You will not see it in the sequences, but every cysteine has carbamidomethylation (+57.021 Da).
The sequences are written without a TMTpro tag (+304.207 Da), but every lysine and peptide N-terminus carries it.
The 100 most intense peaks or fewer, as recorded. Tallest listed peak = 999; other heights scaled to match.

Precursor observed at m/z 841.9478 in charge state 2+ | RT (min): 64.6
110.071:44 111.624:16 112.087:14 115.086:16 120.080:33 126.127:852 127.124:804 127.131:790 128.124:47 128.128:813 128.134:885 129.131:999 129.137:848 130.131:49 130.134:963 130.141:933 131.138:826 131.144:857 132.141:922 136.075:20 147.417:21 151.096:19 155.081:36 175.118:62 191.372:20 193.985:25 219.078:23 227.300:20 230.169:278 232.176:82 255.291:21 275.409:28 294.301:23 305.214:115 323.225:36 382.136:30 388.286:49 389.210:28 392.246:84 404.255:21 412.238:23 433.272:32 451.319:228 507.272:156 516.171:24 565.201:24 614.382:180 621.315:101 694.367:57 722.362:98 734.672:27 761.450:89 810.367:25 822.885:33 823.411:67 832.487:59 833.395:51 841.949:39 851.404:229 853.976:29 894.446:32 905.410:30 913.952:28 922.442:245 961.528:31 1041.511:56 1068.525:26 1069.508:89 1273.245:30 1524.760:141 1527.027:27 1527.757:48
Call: SDNTEAFYK (99%)
Mods: only the fixed ones | Elemental formula: C63[13C]14H117N13[15N]4O24 | Calculated monoisotopic mass: 1681.8808 Da | Cleavages seen: 8 of 8 | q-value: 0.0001
Explained peaks:
| m/z | ion |
|---|---|
| 451.32 | y1 |
| 614.38 | y2 |
| 761.45 | y3 |
| 832.49 | y4 |
| 961.53 | y5 |
| 392.25 | b1 |
| 507.27 | b2 |
| 621.32 | b3 |
| 722.36 | b4 |
| 851.40 | b5 |
| 922.44 | b6 |
| 1069.51 | b7 |
| 833.40 | b5-H2O |
| 905.41 | b6-NH3 |
| 694.37 | a4 |
| 823.41 | a5 |
| 894.45 | a6 |
| 1041.51 | a7 |
| 841.95 | parent++ |
| 120.08 | imm F |
| 136.08 | imm Y |
| 305.21 | tag ion |
| 126.13 | reporter |
| 127.12 | reporter |
| 127.13 | reporter |
| 128.12 | reporter |
| 128.13 | reporter |
| 128.13 | reporter |
| 129.13 | reporter |
| 129.14 | reporter |
| 130.13 | reporter |
| 130.13 | reporter |
| 130.14 | reporter |
| 131.14 | reporter |
| 131.14 | reporter |
| 132.14 | reporter |

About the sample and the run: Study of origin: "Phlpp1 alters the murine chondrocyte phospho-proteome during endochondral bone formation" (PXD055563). Sample origin: Mus musculus. Sample conditions: material: chondrocytes; extract: total protein (unenriched); fraction: 11. Digestion of the proteins employed trypsin. Analysis was carried out on Orbitrap Fusion Lumos.